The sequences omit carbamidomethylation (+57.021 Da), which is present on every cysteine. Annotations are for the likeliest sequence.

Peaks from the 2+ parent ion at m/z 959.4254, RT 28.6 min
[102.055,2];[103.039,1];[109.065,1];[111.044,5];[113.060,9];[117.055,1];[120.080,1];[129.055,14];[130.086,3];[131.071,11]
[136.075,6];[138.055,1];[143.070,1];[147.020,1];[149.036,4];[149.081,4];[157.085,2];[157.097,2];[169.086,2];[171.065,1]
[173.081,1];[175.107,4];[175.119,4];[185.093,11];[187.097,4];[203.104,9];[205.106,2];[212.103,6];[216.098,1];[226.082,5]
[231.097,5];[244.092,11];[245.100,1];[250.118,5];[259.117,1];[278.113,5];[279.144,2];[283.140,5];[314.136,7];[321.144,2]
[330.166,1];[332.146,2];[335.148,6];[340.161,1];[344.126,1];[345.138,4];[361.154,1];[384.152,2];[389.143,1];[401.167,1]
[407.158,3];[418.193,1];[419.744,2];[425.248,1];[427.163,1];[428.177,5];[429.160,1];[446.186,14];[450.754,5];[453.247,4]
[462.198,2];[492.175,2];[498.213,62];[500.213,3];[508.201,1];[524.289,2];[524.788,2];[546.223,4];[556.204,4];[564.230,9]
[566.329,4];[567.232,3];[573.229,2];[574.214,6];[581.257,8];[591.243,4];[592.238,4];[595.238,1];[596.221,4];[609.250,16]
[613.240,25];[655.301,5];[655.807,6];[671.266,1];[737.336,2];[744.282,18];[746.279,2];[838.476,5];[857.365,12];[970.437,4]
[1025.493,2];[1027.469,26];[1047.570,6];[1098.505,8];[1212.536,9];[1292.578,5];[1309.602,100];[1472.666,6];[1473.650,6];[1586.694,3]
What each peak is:
1309.602: y11
498.213: y3
1027.469: y8
613.240: y4
744.282: y5
609.250: b5
446.186: b4
857.365: y6
185.093: b2-H2O
244.092: int EN
203.104: b2
1212.536: y10
581.257: a5
1098.505: y9
314.136: b3-H2O
655.807: y11 2+ isotope
136.075: imm(Y)
1472.666: y12
335.148: y2
212.103: int PN
278.113: int NY
283.140: int PNA
231.097: int TE
226.082: int EN-H2O
428.177: b4-H2O
1292.578: y11-NH3
250.118: int NY-CO
655.301: y11 2+
970.437: y7
591.243: b5-H2O
175.119: y1
345.138: int TEN
453.247: int PNAGL
596.221: y4-NH3
175.107: a2
566.329: int PNAGLI
1586.694: y13
407.158: int ENY
102.055: imm(E)
332.146: b3
340.161: int PNAG
508.201: int TENY
429.160: b4-NH3
389.143: int ENY-H2O
216.098: int EN-CO
418.193: a4
Rank 1: TTENYPNAGLIMN(deam)YCR [0.99]
Mods: deamidation on N13
Molecular formula: C81H124N22O28S2
Monoisotopic mass: 1916.8397 Da
From protein: Apolipoprotein(a) (LPA, P08519)
Residues: 63-78
Taxon: Homo sapiens
Order not shown by the fragments: none

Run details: The biological source of the sample is Homo sapiens. The sample: material: high density lipoprotein (HDL) particles; clinical group: healthy control; fraction: SCX salt step 10 mM; method: 2D SCX/RP LC-MS/MS, Q Exactive. Digested with trypsin. Note that fragmentation was by HCD.